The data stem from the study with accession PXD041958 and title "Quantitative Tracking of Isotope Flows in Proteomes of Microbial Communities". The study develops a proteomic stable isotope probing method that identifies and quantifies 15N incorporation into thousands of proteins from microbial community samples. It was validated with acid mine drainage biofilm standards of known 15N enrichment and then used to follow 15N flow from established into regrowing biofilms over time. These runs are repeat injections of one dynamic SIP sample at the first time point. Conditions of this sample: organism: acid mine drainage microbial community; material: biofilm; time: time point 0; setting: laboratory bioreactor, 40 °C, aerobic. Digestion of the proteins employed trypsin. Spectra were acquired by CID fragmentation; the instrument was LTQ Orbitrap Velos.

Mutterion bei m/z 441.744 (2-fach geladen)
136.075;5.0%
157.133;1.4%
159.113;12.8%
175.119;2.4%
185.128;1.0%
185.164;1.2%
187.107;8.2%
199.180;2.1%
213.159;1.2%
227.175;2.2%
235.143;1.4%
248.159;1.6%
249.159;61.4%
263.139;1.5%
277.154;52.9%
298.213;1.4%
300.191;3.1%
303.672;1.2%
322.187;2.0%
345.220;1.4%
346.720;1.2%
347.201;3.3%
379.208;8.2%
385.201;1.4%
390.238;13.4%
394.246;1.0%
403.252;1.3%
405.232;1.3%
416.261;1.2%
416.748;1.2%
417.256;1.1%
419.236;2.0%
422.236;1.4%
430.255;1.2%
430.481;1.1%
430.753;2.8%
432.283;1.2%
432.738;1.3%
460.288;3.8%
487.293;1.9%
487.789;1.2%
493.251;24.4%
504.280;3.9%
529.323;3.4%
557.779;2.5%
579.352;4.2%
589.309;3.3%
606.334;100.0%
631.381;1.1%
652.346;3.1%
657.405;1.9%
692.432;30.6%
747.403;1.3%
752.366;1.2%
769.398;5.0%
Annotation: 175.119: y1 +R; 322.187: y2 +F; 379.208: y3 +G; 493.251: y4 +N; 606.334: y5 +L; 303.672: y5^2; 769.398: y6 +Y; 385.201: y6^2; 277.154: b2 +LY; 390.238: b3 +L; 504.280: b4 +N; 589.309: y5-17; 752.366: y6-17; 249.159: a2; 432.738: precursor-18^2; 136.075: imm. Y
ID: LYLNGFR
Match probability: 0.99
Competing matches: nothing close
Modifications: none | Chemical formula: C42H63N11O10 | Monoisotopic mass: 881.4759 Da | Matched intensity: 71% | Bonds covered: 6 of 6 | Measured neutral mass: 881.473 Da | Residues whose order the peaks leave open: none